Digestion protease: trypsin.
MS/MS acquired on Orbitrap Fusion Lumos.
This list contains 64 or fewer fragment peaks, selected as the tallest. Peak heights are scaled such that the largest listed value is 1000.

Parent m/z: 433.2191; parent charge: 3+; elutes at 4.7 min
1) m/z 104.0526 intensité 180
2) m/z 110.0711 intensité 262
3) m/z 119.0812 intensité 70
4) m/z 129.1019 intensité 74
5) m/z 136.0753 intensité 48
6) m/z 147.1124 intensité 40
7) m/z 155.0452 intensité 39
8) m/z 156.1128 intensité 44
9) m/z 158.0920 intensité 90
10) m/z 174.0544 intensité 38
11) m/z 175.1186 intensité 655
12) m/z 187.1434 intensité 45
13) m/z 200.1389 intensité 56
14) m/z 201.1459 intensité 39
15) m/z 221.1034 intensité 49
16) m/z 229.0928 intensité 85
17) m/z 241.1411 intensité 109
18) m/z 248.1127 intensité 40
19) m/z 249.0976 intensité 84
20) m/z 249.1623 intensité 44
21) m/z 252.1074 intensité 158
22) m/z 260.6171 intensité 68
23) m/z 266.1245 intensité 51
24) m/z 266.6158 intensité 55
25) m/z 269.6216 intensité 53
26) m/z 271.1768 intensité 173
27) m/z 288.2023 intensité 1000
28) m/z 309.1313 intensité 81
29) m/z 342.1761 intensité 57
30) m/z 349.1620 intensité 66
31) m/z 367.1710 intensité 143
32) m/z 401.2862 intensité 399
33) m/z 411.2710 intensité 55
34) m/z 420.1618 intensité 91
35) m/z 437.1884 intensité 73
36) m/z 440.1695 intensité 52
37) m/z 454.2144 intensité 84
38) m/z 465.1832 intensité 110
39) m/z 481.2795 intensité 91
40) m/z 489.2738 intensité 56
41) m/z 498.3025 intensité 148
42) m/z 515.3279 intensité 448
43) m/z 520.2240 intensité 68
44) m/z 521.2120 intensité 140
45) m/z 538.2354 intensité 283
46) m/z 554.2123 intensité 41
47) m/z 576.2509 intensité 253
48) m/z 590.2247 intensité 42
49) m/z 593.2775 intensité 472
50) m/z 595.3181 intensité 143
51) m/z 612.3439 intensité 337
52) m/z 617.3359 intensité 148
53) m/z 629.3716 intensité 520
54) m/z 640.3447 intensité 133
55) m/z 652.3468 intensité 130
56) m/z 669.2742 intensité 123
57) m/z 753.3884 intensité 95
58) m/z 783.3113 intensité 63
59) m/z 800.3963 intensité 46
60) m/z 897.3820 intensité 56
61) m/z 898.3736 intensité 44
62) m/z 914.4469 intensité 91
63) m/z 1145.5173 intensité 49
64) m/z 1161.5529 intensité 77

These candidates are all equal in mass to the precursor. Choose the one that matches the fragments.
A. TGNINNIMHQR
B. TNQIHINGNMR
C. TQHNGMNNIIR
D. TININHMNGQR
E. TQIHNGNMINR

Best fit: C
Tally of matched b and y ions: 1 for A, 1 for B, 11 for C, 1 for D and 1 for E.

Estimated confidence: 0.99
Matched peaks: 288.2023 y2+; 175.1186 y1+; 629.3716 y5+; 515.3279 y4+; 401.2862 y3+; 612.3439 y5-NH3+; 538.2354 b5+; 110.0711 imm(H); 104.0526 imm(M); 271.1768 y2-NH3+; 252.1074 int(HN); 498.3025 y4-NH3+; 367.1710 b3+; 521.2120 b5-NH3+; 669.2742 b6+; 914.4469 y8-NH3+; 158.0920 y1-NH3+; 229.0928 int(NN); 309.1313 int(HNG); 437.1884 int(QHNG); 260.6171 b5-H2O++; 520.2240 b5-H2O+; 349.1620 b3-H2O+; 783.3113 b7+; 342.1761 int(NNI); 269.6216 b5++; 440.1695 int(HNGM); 266.1245 int(QH); 201.1459 y3++